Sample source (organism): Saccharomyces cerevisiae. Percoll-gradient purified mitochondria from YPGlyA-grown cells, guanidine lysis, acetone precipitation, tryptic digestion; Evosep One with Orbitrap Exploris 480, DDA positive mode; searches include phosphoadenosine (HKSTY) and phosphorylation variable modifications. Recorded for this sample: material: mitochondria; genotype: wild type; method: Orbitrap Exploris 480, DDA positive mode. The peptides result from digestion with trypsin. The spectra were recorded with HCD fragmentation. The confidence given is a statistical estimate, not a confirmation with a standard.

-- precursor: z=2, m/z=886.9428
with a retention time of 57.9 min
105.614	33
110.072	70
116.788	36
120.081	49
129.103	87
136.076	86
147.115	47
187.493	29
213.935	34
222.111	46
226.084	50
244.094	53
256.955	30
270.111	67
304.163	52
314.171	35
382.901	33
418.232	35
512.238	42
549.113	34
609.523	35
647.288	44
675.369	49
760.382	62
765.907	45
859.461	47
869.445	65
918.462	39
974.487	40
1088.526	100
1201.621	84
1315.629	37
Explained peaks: 226.08 b2-H2O, 244.09 b2, 304.16 y2, 647.29 y5, 760.38 y6, 859.46 y7, 974.49 y8, 1088.53 y9, 1201.62 y10, 1315.63 y11
Matches:
* ENLTNINDVLEVDER, 0.99
PTMs: none
Formula: C73H121N21O30
Calculated monoisotopic mass: 1771.8588 Da
Precursor error: +6.9 ppm
Bonds covered: 9 of 14
Source protein: Membrane-anchored lipid-binding protein LAM6 (LAM6, Q08001)
Residues: 268-282
Protein's organism: Saccharomyces cerevisiae
Measured neutral mass: 1771.871 Da